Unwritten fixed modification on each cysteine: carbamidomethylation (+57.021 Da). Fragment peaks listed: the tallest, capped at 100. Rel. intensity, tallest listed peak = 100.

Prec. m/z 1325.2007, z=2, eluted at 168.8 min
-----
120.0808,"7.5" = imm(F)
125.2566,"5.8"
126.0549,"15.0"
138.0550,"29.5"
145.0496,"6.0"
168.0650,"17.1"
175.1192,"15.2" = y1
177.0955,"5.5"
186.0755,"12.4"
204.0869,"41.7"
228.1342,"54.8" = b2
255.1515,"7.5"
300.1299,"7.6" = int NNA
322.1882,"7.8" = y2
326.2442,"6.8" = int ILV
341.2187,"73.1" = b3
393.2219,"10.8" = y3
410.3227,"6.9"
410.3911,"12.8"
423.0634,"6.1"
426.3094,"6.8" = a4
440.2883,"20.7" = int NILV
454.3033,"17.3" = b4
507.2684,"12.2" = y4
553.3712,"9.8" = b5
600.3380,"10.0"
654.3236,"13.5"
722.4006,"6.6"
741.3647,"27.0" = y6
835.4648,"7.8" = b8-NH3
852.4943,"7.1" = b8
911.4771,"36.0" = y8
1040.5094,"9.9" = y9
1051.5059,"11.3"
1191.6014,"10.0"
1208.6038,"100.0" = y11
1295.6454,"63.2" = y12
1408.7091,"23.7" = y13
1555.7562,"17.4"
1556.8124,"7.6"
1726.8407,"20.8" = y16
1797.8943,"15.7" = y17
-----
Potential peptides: {"INILVNNAAGNFLSPAEGLSFNAFR": "fairly high, 90%"}
Chemical formula: C120H185N33O35 | Theoretical neutral mass: 2648.3711 Da | Mass error: +5.9 ppm | Bonds covered: 16 of 24 | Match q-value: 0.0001 | Precursor neutral mass: 2648.387 Da | Residues whose order the peaks leave open: I1-N2, N6-A8, G10-F12, P15-A16, G18-L19, S20-F21

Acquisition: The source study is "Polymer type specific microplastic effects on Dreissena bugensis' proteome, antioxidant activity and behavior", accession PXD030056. In terms of species, the sample is from Dreissena rostriformis bugensis. The enzyme used for digestion was trypsin. Instrument for these spectra: Q Exactive HF-X.